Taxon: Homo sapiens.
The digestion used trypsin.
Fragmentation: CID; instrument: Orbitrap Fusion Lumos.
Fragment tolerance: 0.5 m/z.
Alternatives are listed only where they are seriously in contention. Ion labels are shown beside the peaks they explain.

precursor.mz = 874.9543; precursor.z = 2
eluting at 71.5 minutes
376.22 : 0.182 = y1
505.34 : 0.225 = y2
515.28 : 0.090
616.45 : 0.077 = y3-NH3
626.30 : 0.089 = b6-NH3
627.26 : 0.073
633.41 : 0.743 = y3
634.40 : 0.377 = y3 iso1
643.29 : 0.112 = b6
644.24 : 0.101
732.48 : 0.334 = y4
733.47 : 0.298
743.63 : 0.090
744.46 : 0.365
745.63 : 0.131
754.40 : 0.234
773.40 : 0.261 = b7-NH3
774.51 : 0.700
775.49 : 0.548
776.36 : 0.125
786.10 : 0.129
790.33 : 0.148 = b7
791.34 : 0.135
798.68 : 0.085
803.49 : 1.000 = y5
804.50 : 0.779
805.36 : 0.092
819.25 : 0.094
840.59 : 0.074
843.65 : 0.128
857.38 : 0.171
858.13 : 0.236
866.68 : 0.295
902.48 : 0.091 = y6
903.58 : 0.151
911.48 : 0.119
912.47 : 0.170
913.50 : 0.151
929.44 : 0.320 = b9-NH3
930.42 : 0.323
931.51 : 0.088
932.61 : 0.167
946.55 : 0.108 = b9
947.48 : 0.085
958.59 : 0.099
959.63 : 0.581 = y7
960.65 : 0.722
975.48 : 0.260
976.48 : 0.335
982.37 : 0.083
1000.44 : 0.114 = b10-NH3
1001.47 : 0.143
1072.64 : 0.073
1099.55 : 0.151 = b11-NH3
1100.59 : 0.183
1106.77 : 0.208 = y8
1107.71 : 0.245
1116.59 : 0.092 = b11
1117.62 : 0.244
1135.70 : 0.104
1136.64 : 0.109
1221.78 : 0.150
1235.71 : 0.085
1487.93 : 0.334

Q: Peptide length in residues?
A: 14 residues in total.

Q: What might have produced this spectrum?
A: IEDGNNFGVAVQEK[TMT6plex] (confidence 0.99)

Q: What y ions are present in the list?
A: y1, y2, y3, y4, y5, y6, y7 and y8.

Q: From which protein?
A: Proteasome activator complex subunit 1 (PSME1, Q06323), residues 142 to 155.

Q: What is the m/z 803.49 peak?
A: The peak at m/z 803.49 is y5: the last 5 residues (AVQEK), charge 1+.

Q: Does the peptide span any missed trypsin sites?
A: None.